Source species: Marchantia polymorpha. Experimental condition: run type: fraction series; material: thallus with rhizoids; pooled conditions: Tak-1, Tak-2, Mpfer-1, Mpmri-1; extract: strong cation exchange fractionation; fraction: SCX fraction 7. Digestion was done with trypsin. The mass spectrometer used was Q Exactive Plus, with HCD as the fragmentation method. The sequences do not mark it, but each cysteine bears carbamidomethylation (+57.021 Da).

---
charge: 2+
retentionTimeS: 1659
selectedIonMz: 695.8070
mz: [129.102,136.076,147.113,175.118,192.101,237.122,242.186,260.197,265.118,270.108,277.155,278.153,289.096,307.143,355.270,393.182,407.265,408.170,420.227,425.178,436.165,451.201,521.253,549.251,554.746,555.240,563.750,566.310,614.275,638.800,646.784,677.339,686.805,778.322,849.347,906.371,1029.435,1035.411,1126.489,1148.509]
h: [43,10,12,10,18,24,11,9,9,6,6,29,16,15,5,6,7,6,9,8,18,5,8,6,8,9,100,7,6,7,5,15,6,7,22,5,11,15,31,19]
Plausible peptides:
1. YTPGDNGGHVDMK | 0.99
Precursor error: +0.8 ppm | Matched intensity: 55% | Bonds covered: 6 of 12 | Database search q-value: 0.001
Marked peaks:
147.113: y1
278.153: y2
393.182: y3
1029.435: y10
1126.489: y11
563.750: y11++
614.275: y12++
265.118: b2
129.102: y1-H2O
554.746: y11-H2O++
555.240: y11-NH3++
237.122: a2
686.805: prec-H2O++
270.108: PGD internal
136.076: imm(Y)